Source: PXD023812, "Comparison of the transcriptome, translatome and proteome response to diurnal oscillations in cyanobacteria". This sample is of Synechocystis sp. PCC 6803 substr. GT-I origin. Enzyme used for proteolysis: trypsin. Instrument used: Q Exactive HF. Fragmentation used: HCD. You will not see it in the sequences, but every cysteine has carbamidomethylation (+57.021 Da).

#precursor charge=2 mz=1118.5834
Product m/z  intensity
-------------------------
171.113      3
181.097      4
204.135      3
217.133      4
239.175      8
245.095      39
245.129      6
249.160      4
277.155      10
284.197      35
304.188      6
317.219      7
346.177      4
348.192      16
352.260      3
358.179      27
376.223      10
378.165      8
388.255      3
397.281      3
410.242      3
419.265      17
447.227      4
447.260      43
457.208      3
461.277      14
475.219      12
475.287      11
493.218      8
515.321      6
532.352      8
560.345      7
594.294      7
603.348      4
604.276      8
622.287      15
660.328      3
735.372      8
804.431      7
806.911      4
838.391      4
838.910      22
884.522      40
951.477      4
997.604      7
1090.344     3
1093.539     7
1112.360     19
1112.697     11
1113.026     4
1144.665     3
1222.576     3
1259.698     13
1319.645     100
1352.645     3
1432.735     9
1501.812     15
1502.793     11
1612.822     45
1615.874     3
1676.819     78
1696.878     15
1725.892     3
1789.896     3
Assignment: VAIYLPM(ox)IPEAAITMLACSR
Probability correct: 0.99
Close rivals: -
Modified residues: oxidation on M7
Calculated monoisotopic mass: 2235.1466 Da
Error: +2.5 ppm
Backbone bonds with an ion: 9 of 19
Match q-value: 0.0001
Protein match: Acetyl-coenzyme A synthetase (acsA, Q55404)
Location: 141-160
Organism: Synechocystis sp.
Neutral mass: 2235.152 Da
Order not fixed by the main ion series: V1-A2, P6-M7, P9-A12, T14-L16, A17-R20
Marked peaks: {"493.218": "y_4", "838.391": "y_7", "951.477": "y_8", "1319.645": "y_12", "660.328": "y_12++", "1432.735": "y_13", "1676.819": "y_15", "838.910": "y_15++", "1789.896": "y_16", "171.113": "b_2", "284.197": "b_3", "447.260": "b_4", "560.345": "b_5", "804.431": "b_7", "1612.822": "y_15-CH4SO", "806.911": "y_15-CH4SO++", "1725.892": "y_16-CH4SO", "419.265": "a_4", "532.352": "a_5", "245.095": "int. PM(ox)", "249.160": "int. IY-CO", "277.155": "int. IY", "348.192": "int. AIY", "358.179": "int. LPM(ox)", "461.277": "int. AIYL"}
Another precursor seems to contribute: PFTEFINQDFLPALQSALGK (2+, m/z 1118.59): y_2 204.135, b_2 245.129, y_3 317.219, b_3 346.177, y_4 388.255, b_4 475.219, y_5 475.287, y_6 603.348, b_5 622.287, b_6 735.372, y_9 884.522, y_10 997.604, y_12 1259.698, b_11 1352.645